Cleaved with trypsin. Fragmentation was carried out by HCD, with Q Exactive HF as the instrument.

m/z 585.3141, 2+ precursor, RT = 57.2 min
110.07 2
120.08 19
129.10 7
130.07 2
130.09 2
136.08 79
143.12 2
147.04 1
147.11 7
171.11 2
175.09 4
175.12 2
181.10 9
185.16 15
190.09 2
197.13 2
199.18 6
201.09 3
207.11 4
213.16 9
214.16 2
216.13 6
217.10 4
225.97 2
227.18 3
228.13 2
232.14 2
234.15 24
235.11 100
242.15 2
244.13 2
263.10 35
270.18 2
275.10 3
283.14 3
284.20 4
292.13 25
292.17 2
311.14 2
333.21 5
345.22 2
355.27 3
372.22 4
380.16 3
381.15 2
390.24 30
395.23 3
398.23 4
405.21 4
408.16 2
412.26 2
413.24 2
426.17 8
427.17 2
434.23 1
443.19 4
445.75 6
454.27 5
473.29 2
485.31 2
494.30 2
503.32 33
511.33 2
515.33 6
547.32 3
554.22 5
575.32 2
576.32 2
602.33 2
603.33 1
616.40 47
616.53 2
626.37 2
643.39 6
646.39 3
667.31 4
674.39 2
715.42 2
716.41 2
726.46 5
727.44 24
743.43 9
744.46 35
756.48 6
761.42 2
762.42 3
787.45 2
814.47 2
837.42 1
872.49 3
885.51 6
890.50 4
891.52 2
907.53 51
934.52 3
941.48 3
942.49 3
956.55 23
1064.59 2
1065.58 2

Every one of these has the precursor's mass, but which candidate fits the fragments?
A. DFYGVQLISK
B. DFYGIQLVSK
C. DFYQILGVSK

C. Matched b and y ion counts: 7 for A, 9 for B and 14 for C.

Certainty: secure, 99%
Annotated peaks:
235.11 → a2+
136.08 → imm Y
907.53 → y8+
616.40 → y6+
744.46 → y7+
263.10 → b2+
503.32 → y5+
390.24 → y4+
292.13 → internal YQ
727.44 → y7-NH3+
234.15 → y2+
120.08 → imm F
426.17 → b3+
129.10 → y1-H2O+
147.11 → y1+
199.18 → internal IL-CO
445.75 → y8-NH3++
216.13 → y2-H2O+
726.46 → y7-H2O+
554.22 → b4+
454.27 → y8++
333.21 → y3+
405.21 → internal YQI
667.31 → b5+
890.50 → y8-NH3+
372.22 → y4-H2O+
227.18 → internal IL
283.14 → internal FY-CO
242.15 → internal QI
214.16 → internal QI-CO
412.26 → internal QILG
130.09 → y1-NH3+
171.11 → internal LG
408.16 → b3-H2O+
270.18 → internal LGV
485.31 → y5-H2O+
143.12 → internal LG-CO
311.14 → internal FY
837.42 → b7+
Likely interfering peptide: LVAELQGLLGR, charge 2, m/z 584.86; its peaks: y1+ 175.12, b2+ 213.16, y2+ 232.14, b3+ 284.20, y3+ 345.22, b4+ 413.24, y5+ 515.33, y7+ 756.48, y8+ 885.51, y9+ 956.55